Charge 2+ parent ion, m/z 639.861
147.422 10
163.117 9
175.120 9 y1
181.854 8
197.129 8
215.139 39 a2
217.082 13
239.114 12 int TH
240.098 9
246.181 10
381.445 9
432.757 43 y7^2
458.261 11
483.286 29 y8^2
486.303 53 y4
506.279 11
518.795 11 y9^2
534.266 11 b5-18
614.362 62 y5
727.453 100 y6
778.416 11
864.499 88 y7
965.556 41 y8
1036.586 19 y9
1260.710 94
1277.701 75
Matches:
1) ELATHIQPITR - secure, 99%
Monoisotopic mass: 1277.7092 Da | Matched intensity: 65% | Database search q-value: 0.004 | Observed mass: 1277.707 Da | Residues the ladder does not order: E1-L2, P8-T10

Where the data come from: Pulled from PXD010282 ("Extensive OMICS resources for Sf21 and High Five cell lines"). Species listed for the study: Spodoptera frugiperda and Trichoplusia ni. Recorded for this sample: strain: High Five; material: cells; extract: tryptic peptides, high pH reversed-phase prefractionated; method: MaxQuant Andromeda peak list, HCD FTMS. Enzymatic digestion was performed using trypsin. Fragments with a clear isotope pattern were recalculated as singly charged ions.